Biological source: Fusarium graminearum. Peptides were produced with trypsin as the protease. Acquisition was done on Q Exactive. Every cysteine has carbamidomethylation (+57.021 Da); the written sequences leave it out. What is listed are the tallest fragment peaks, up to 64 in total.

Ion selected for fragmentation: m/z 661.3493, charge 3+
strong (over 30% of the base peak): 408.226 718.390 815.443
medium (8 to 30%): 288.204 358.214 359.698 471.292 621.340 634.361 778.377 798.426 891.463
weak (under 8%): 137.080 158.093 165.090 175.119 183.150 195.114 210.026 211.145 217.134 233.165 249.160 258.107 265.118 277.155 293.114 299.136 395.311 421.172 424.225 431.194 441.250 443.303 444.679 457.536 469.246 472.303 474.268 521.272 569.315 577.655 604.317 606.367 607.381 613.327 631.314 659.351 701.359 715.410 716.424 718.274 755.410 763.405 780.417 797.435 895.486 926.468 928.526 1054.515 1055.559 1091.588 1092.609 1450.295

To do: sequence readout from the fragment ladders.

Neutral precursor mass: 1981.026 Da, from m/z 661.3493 at charge 3+.

The y series is read from the C-terminus and starts from water plus a proton (19.018):
y1 175.119: +156.101 = R
y2 288.204: +113.085 = L/I
y 474.268: +186.064 = a gap that may be W, or A + D, or E + G (this step gives no order)
y 621.340: +147.072 = F
y 718.390: +97.050 = P
y 815.443: +97.053 = P
y 928.526: +113.083 = L/I
y 1091.588: +163.062 = Y
MH+ exceeds the last y ion by 890.45, corresponding to an unread stretch

b series, read from the N-terminus, starting from a proton (1.007):
b2 293.114: +292.107 = a gap that may be E + Y (this step gives no order)
b3 421.172: +128.058 = Q
b5 631.314: +210.142 = a gap that may be L/I + P (this step gives no order)
b6 778.377: +147.063 = F
b7 891.463: +113.086 = L/I
b8 1054.515: +163.052 = Y

These singly charged ions give only part of the sequence: {292.107}Q{210.142}FLYLPPF{186.064}LR. Read L as L or I.

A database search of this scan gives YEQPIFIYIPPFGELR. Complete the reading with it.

- YE: calculated 292.106, observed 292.107
- PI: calculated 210.137, observed 210.142
- GE: calculated 186.064, observed 186.064
Calculated mass 1981.035 Da; observed 1981.026 Da.

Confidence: confident, 99%
Fragment ions: 158.093: y(1)-NH3; 175.119: y(1); 183.150: PI-CO internal; 195.114: PP internal; 211.145: PI internal; 249.160: IY-CO internal; 258.107: EQ internal; 265.118: a(2); 277.155: IY internal; 288.204: y(2); 293.114: b(2); 358.214: PIF internal; 359.698: y(6)++; 408.226: y(7)++; 421.172: b(3); 424.225: FIY internal; 431.194: PFGE internal; 474.268: y(4); 604.317: y(5)-NH3; 621.340: y(5); 631.314: b(5); 634.361: PIFIY internal; 701.359: y(6)-NH3; 718.390: y(6); 778.377: b(6); 797.435: y(7)-H2O; 798.426: y(7)-NH3; 815.443: y(7); 891.463: b(7); 928.526: y(8); 1054.515: b(8); 1091.588: y(9)